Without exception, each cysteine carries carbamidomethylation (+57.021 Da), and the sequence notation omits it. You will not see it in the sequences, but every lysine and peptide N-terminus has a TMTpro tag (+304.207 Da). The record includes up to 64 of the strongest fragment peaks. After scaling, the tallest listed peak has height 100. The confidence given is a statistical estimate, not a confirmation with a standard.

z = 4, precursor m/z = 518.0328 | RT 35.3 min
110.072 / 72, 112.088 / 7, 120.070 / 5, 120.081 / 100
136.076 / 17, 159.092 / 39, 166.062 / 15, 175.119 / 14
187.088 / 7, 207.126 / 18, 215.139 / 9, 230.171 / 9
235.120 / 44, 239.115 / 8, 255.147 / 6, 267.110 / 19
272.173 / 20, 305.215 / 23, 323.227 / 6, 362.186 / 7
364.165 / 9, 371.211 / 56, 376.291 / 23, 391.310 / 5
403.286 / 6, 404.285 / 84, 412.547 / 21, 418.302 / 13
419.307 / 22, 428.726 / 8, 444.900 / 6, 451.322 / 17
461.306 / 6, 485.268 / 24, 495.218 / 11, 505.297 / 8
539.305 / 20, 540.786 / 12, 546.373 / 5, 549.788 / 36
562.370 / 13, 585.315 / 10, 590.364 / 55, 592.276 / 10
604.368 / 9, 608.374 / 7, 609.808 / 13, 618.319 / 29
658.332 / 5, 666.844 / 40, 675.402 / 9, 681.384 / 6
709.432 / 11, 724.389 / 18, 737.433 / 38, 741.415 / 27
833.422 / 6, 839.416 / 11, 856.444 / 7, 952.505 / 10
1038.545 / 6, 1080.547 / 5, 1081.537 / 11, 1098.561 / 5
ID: VWFPHELDGQGARPR
Confidence in the match: 99%
Close rivals: none
Modified residues: only the fixed ones; Chemical formula: C88[13C]7H142N26[15N]2O24; Mass error: +4.5 ppm; Explained intensity: 82%; Protein's organism: Mus musculus; Observed mass: 2068.102 Da; Stretches of unproven order: G9-R13
Ions assigned:
110.072 immonium H
112.088 immonium R-NH3
120.081 immonium F
159.092 immonium W
175.119 y_1
207.126 internal PH-CO
235.120 internal PH
239.115 internal HE-CO
255.147 y_2-NH3
267.110 internal HE
272.173 y_2
305.215 intact tag
364.165 internal PHE
371.211 y_7++
376.291 a_1
404.285 b_1
412.547 y_11+++
428.726 y_8++
444.900 y_12+++
485.268 y_9++
495.218 internal HELD
539.305 y_5-NH3
540.786 y_10-H2O++
549.788 y_10++
562.370 a_2
590.364 b_2
592.276 internal PHELD
609.808 y_11-NH3++
618.319 y_11++
658.332 y_12-NH3++
666.844 y_12++
709.432 a_3
724.389 y_7-NH3
737.433 b_3
741.415 y_7
833.422 y_14++
839.416 y_8-NH3
856.444 y_8
952.505 y_9-NH3
1081.537 y_10-NH3
1098.561 y_10

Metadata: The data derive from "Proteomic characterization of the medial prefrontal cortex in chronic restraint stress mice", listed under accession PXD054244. The sample was obtained from Mus musculus. Sample conditions: material: medial prefrontal cortex. Proteins were subjected to digestion with trypsin. The mass spectrometer used for acquisition was Orbitrap Fusion Lumos.